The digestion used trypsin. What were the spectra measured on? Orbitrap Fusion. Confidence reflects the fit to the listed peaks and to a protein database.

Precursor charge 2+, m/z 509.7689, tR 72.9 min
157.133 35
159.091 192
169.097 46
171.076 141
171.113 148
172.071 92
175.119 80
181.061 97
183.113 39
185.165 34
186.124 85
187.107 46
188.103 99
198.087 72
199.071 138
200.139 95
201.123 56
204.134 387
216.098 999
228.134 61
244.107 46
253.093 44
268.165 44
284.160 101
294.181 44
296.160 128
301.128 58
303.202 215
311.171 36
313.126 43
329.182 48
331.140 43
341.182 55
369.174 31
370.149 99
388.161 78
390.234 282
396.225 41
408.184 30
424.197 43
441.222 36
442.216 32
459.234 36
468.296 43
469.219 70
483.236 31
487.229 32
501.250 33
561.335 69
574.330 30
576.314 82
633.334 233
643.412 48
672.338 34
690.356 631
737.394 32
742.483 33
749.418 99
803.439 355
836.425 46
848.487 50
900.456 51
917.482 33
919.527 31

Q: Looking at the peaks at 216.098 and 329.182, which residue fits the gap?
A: The two peaks differ by 113.084; this matches leucine or isoleucine (L/I), residue mass 113.084.

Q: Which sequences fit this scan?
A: TNLGGWSVGK
Assignment confidence: near certain

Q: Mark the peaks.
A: 159.091 imm. W, 186.124 y(2)-H2O, 187.107 y(2)-NH3, 188.103 a(2), 198.087 b(2)-H2O, 199.071 b(2)-NH3, 200.139 int(NL-CO), 204.134 y(2), 216.098 b(2), 228.134 int(NL), 244.107 int(GW), 301.128 int(GGW), 303.202 y(3), 311.171 b(3)-H2O, 329.182 b(3), 331.140 int(GWS), 369.174 b(4)-NH3, 388.161 int(GGWS), 390.234 y(4), 501.250 prec-NH3^2, 576.314 y(5), 633.334 y(6), 690.356 y(7), 803.439 y(8), 900.456 y(9)-NH3, 917.482 y(9)
Probable co-eluting peptide: VAVSTPAVFK, charge 2, m/z 509.80; its peaks: 171.113 b(2), 294.181 y(2), 561.335 y(5), 749.418 y(7), 848.487 y(8), 919.527 y(9)